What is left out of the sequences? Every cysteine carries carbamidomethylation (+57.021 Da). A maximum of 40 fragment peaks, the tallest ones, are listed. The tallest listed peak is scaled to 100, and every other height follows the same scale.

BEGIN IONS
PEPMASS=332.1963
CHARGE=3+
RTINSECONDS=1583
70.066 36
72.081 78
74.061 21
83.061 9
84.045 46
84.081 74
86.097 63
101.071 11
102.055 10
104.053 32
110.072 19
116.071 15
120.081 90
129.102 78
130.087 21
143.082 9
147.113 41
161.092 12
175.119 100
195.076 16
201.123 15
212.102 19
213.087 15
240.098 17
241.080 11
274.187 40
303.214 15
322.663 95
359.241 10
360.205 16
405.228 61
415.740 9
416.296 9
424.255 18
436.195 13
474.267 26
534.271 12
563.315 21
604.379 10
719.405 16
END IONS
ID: FKDSTIKR (confidence 99%)
Elemental formula: C44H75N13O13
Precursor error: +6.4 ppm
Bond coverage: 6 of 7
Protein match: CCR4-NOT transcription complex subunit 1 (CNOT1, A5YKK6)
Protein positions: 876-883
Organism: Homo sapiens
Order not shown by the fragments: S4-T5
Fragment annotation: 175.119 y(1), 303.214 y(2), 416.296 y(3), 604.379 y(5), 719.405 y(6), 360.205 y(6)²⁺, 424.255 y(7)²⁺, 415.740 y(7)-NH3²⁺, 74.061 immonium T, 84.081 immonium K-NH3, 86.097 immonium L/I, 120.081 immonium F

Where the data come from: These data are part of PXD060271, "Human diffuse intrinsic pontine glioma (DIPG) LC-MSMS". Origin (species): Homo sapiens. Sample details: material: cells; extract: anti-Flag immunoprecipitation. Digested with trypsin. Mass spectrometer Q Exactive HF, fragmentation HCD.